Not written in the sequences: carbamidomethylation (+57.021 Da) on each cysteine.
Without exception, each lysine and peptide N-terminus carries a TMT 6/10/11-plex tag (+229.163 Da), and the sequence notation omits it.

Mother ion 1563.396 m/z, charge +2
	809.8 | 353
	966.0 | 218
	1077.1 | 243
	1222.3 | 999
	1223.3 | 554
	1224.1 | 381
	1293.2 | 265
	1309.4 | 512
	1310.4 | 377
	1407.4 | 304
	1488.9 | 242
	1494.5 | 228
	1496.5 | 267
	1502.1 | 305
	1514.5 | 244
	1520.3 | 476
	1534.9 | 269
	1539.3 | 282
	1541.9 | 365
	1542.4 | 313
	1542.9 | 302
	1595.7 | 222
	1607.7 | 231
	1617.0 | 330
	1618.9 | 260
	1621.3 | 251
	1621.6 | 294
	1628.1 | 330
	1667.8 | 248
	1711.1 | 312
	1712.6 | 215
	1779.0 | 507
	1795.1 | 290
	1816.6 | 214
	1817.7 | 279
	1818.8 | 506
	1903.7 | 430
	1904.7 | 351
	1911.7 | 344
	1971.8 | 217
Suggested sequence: GFGGAMTDAAALNILALSPPAQNLLLK
Estimated confidence: low
Lower-ranked matches: nothing close
Observed mass: 3124.777 Da
Interpreted peaks: {"966.0": "b8", "1222.3": "y9", "1223.3": "y9 isotope", "1309.4": "y10", "1310.4": "y10 isotope", "1816.6": "b17", "1817.7": "b17 isotope", "1903.7": "b18", "1904.7": "b18 isotope"}

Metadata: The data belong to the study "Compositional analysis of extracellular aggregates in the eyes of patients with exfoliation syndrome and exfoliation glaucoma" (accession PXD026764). This one is from Homo sapiens. The sample: material: lens capsule; fraction: 40% acetonitrile elution step. The peptides come from proteins digested with trypsin. Fragmentation by CID; spectra measured on Orbitrap Fusion. Fragment masses are of low resolution, good to about 0.5 m/z.